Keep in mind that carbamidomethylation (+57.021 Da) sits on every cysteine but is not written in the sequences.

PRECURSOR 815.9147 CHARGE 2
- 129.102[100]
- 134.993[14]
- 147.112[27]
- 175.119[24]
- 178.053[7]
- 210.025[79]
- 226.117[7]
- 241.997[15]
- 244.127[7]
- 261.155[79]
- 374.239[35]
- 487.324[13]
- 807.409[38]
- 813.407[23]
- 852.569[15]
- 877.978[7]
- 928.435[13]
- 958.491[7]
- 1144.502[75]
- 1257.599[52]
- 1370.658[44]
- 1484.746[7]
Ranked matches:
- DALRELDDSEILNK [fairly high]
Modified residues: none; Molecular formula: C68H115N19O27; Calculated monoisotopic mass: 1629.8210 Da; Precursor mass error: -3.8 ppm; Bond coverage: 6 of 13; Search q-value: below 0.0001; Protein: Glutamylpolyamine synthetase (spuI, Q88CJ6); Protein positions: 408-421; Neutral mass: 1629.815 Da; Order taken from the database: D1-D7, S9-E10
What each peak is:
129.102  y1-H2O
147.112  y1
244.127  y2-NH3
261.155  y2
374.239  y3
487.324  y4
807.409  precursor-NH3++
813.407  b7
928.435  b8
1144.502  b10
1257.599  b11
1370.658  b12

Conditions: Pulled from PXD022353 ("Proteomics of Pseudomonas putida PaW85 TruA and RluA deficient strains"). Sample origin: Pseudomonas putida KT2440. Sample details: strain: PaW85 (KT2440 isogenic); material: whole cells; genotype: rluA deletion; medium: M9 glucose + casamino acids; time: mid-log phase. Cleaved with trypsin. What were the spectra measured on? LTQ Orbitrap XL.